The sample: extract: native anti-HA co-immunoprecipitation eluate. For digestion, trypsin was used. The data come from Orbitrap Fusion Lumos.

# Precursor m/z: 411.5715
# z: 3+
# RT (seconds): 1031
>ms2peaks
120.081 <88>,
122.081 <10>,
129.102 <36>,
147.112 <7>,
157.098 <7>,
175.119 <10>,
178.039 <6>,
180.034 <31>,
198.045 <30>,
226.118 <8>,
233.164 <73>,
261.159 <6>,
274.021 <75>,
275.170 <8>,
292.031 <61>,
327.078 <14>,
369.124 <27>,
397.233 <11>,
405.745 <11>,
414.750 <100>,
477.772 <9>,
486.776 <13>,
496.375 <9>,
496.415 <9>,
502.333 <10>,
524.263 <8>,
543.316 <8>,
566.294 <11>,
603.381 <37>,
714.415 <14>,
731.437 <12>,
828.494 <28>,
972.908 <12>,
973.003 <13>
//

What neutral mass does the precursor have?
Multiplying (m/z − 1.00728) by 3 gives a neutral mass of 1231.693 Da.

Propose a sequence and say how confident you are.
FIGSPQTVKQK 0.99

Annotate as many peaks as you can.
imm(F) = 120.081, y1-H2O = 129.102, y1 = 147.112, int. PQ = 226.118, a2 = 233.164, b2 = 261.159, y2 = 275.170, y7-H2O²⁺ = 405.745, y7²⁺ = 414.750, y9-H2O²⁺ = 477.772, y9²⁺ = 486.776, y4 = 502.333, y10²⁺ = 543.316, y5 = 603.381, y6-NH3 = 714.415, y6 = 731.437, y7 = 828.494